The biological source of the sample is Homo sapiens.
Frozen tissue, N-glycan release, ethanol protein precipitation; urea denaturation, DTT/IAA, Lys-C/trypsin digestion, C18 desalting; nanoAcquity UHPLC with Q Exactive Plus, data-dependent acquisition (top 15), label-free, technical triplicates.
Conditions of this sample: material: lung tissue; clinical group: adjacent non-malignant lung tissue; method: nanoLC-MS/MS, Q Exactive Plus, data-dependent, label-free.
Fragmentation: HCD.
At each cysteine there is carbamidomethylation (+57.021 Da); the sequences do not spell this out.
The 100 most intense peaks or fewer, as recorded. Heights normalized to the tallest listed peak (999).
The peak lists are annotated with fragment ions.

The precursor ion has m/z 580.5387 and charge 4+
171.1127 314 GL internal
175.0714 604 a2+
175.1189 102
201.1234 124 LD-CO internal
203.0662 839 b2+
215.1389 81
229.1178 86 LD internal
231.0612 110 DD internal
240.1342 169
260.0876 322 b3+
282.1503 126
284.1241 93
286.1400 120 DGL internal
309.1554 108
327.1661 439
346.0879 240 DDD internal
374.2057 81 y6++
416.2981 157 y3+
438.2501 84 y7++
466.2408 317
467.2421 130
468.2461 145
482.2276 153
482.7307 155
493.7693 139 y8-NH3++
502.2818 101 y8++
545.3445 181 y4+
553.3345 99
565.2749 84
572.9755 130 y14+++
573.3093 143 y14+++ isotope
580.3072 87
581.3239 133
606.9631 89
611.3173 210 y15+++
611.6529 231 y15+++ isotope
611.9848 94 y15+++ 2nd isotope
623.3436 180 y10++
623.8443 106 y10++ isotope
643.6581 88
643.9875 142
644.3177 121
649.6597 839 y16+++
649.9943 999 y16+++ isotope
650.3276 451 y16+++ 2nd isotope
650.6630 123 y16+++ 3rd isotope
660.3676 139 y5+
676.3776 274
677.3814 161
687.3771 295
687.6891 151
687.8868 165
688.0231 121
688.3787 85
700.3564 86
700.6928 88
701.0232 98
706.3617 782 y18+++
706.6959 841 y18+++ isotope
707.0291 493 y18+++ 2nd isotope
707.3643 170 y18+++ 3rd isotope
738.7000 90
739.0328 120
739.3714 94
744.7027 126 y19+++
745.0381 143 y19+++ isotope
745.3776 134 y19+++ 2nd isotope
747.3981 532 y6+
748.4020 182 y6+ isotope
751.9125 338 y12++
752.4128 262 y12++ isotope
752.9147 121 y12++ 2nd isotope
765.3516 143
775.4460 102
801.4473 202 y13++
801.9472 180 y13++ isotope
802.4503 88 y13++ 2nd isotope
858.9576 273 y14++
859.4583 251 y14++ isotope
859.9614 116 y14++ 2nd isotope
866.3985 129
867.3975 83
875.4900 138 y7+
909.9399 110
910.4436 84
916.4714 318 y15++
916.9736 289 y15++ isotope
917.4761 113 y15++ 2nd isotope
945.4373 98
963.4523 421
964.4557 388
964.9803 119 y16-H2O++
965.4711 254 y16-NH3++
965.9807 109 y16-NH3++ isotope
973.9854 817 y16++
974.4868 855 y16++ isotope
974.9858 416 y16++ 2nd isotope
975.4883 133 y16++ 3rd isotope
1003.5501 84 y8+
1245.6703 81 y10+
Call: SDGLDDDVEKLEQKSDELRK - near certain
Modifications: none
Molecular formula: C95H159N27O40
Monoisotopic mass: 2318.1238 Da
Precursor error: +0.8 ppm
Bond coverage: 15 of 19
Protein: Collagen alpha-6(VI) chain (COL6A6, A6NMZ7)
Residues: 1303-1322
Taxon: Homo sapiens
Order taken from the database: E9-K10, L11-E12, L18-K20